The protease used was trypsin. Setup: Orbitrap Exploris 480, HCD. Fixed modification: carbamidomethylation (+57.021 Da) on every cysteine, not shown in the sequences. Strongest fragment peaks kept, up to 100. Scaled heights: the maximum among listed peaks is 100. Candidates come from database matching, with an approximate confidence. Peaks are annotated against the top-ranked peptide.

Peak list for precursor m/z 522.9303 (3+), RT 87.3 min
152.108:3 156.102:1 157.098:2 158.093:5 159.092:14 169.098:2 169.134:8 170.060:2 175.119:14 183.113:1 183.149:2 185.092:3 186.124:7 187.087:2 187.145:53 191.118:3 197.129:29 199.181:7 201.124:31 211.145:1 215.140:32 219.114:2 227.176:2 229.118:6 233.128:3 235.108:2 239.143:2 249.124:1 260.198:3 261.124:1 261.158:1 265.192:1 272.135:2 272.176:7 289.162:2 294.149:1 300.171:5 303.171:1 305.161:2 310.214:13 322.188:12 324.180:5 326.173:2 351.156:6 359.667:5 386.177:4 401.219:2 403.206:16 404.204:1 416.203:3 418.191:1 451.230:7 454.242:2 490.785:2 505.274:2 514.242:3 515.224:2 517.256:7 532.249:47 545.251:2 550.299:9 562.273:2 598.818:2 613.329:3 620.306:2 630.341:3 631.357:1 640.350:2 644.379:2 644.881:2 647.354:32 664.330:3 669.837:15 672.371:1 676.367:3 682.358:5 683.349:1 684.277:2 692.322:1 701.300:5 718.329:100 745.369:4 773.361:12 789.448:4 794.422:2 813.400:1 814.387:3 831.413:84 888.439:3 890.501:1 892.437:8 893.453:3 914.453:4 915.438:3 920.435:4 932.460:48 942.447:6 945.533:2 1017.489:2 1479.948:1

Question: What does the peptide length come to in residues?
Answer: Residues: 12.

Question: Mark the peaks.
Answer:
y1 +R: 175.12
y2 +F: 322.19
y3 +E: 451.23
y4 +V: 550.30
y5 +P: 647.35
y5^2+: 324.18
y6 +F: 794.42
y9^2+ +REC: 620.31
y10^2+ +V: 669.84
b2 +DI: 229.12
b5 +VRE: 613.33
b6 +C: 773.36
b7 +F: 920.44
b8 +P: 1017.49
y1-17: 158.09
y2-17: 305.16
a2: 201.12
a6: 745.37
a7: 892.44
p-17^3+: 517.26
int PVE: 326.17
int VREC: 545.25

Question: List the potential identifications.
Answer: {"DIVRECFPVEFR": 0.99}

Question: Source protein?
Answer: 30K protein 3 (H9B436), residues 88 to 99.

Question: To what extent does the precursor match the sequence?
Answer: Computed m/z 522.9293, giving +1.9 ppm error.

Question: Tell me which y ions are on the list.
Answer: y1, y2, y3, y4, y5, y6, y9 and y10.

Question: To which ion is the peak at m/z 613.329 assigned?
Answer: Ion b5 is the peak at m/z 613.329: the first 5 residues (DIVRE), charge 1+.